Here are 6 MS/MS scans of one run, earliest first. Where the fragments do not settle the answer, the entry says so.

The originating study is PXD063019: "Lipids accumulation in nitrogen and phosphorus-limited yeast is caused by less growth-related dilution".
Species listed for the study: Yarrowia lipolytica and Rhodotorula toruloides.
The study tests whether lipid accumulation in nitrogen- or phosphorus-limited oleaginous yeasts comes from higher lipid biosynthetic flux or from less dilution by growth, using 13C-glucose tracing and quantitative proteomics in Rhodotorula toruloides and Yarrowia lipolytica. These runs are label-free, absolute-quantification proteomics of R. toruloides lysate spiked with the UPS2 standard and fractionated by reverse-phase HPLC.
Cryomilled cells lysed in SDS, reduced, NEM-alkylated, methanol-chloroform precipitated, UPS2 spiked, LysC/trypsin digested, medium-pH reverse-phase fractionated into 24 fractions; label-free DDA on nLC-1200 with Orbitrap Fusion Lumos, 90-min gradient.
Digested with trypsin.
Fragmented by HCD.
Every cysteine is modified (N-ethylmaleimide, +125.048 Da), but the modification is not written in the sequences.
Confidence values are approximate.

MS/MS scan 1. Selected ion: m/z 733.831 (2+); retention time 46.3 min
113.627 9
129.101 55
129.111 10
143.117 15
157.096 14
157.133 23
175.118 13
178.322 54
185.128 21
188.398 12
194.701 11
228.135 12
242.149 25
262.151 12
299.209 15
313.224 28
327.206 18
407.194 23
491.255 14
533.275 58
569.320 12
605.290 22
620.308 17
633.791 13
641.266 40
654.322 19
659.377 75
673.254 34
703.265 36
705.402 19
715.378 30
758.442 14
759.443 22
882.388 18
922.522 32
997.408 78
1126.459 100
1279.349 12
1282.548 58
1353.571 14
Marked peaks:
175.118 → y1 +R
262.151 → y2 +S
491.255 → y4 +TQ
654.322 → y5 +Y
882.388 → y6 +C
997.408 → y7 +D
1126.459 → y8 +E
1282.548 → y10 +GV
1353.571 → y11 +A
185.128 → b2 +LA
242.149 → b3 +G
157.133 → a2
228.135 → internal-AGV
Proposed peptides:
1. LAGVEDCYTQSR: 99%

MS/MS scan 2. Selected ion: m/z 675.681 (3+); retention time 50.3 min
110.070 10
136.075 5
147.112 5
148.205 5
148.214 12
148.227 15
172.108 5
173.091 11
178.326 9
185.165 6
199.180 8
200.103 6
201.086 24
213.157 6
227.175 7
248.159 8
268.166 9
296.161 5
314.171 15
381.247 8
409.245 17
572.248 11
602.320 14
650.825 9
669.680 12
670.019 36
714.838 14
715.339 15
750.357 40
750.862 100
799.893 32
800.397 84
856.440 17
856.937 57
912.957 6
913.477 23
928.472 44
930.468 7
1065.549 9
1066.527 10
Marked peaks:
147.112 → y1 +K
248.159 → y2 +T
602.320 → y6
928.472 → y9 +PTQ
1065.549 → y10 +H
714.838 → y13 2+ +EYA
750.357 → y14 2+ +A
799.893 → y15 2+ +V
856.440 → y16 2+ +L
201.086 → b2 +Q(deam)A
314.171 → b3 +I
296.161 → b3-H2O
409.245 → b4-H2O
173.091 → a2
669.680 → precursor-H2O 3+
110.070 → imm(H)
136.075 → imm(Y)
715.339 → y13 2+ 13C
Proposed peptides:
1. Q(deam)AILVAEYAHPTQPGEATK: 45%
2. QAILVAEYAHPTQ(deam)PGEATK: 15%

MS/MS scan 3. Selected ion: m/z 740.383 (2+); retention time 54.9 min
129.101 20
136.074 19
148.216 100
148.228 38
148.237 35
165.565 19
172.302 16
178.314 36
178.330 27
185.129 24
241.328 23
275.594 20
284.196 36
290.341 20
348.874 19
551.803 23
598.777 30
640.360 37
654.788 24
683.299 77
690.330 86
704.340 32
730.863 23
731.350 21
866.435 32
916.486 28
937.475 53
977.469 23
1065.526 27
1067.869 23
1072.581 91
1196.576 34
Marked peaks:
866.435 → y8
937.475 → y9 +A
1065.526 → y10 +Q
1196.576 → y11 +M
185.129 → b2 +LA
284.196 → b3 +V
129.101 → y1-H2O
Proposed peptides:
1. LAVMQANGSVFTNK: 90%

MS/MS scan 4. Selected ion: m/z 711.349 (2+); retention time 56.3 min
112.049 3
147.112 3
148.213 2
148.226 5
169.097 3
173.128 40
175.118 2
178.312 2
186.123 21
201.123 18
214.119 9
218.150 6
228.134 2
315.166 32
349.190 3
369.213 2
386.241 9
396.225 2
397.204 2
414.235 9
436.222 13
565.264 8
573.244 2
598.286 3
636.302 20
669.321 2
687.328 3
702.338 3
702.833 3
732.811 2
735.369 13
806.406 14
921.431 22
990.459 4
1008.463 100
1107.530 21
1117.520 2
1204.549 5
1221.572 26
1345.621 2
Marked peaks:
147.112 → y1 +K
218.150 → y2 +A
349.190 → y3 +M
436.222 → y4 +S
565.264 → y5 +E
636.302 → y6 +A
735.369 → y7 +V
806.406 → y8 +A
921.431 → y9 +D
1008.463 → y10 +S
1107.530 → y11 +V
1221.572 → y12 +N
201.123 → b2 +SL
315.166 → b3 +N
414.235 → b4 +V
687.328 → b7 +SDA
1204.549 → b12
990.459 → y10-H2O
396.225 → b4-H2O
397.204 → b4-NH3
598.286 → b6-H2O
669.321 → b7-H2O
173.128 → a2
386.241 → a4
702.338 → precursor-H2O 2+
702.833 → precursor-NH3 2+
186.123 → internal-NV-CO
214.119 → internal-NV
228.134 → internal-LN
Proposed peptides:
1. SLNVSDAVAESMAK: 99%

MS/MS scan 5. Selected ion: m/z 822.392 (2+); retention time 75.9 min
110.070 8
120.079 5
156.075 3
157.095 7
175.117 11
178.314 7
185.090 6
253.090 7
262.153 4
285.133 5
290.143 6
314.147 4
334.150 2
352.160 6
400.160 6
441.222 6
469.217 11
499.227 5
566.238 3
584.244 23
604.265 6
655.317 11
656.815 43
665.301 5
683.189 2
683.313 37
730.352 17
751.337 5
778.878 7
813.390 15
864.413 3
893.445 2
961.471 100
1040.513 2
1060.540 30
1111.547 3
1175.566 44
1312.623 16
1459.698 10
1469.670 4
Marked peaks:
175.117 → y1 +R
290.143 → y2 +D
604.265 → y5 +ANE
751.337 → y6 +F
864.413 → y7 +L
961.471 → y8 +P
1060.540 → y9 +V
1175.566 → y10 +D
1312.623 → y11 +H
656.815 → y11 2+
1459.698 → y12 +F
730.352 → y12 2+
778.878 → y13 2+ +P
185.090 → b2 +SP
469.217 → b4 +FH
584.244 → b5 +D
683.313 → b6 +V
893.445 → b8 +PL
1040.513 → b9 +F
1111.547 → b10 +A
1469.670 → b13 +NED
314.147 → b3-H2O
566.238 → b5-H2O
665.301 → b6-H2O
157.095 → a2
441.222 → a4
655.317 → a6
813.390 → precursor-H2O 2+
253.090 → internal-HD
285.133 → internal-FH
352.160 → internal-HDV
400.160 → internal-FHD
499.227 → internal-FHDV
110.070 → imm(H)
120.079 → imm(F)
Proposed peptides:
1. SPFHDVPLFANEDR: 99%

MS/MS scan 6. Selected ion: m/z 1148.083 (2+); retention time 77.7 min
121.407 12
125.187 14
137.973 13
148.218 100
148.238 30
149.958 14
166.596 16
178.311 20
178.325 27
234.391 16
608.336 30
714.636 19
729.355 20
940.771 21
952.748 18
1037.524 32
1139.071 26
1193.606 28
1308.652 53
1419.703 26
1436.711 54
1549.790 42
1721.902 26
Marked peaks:
608.336 → y5
1037.524 → y9
1193.606 → y11 +GV
1308.652 → y12 +N(deam)
1436.711 → y13 +Q
1549.790 → y14 +I
1721.902 → y16 +TA
1419.703 → y13-NH3
729.355 → b7-NH3
1139.071 → precursor-H2O 2+
Proposed peptides:
1. FLANQTAIQN(deam)GVTDNVFNSIK: 90%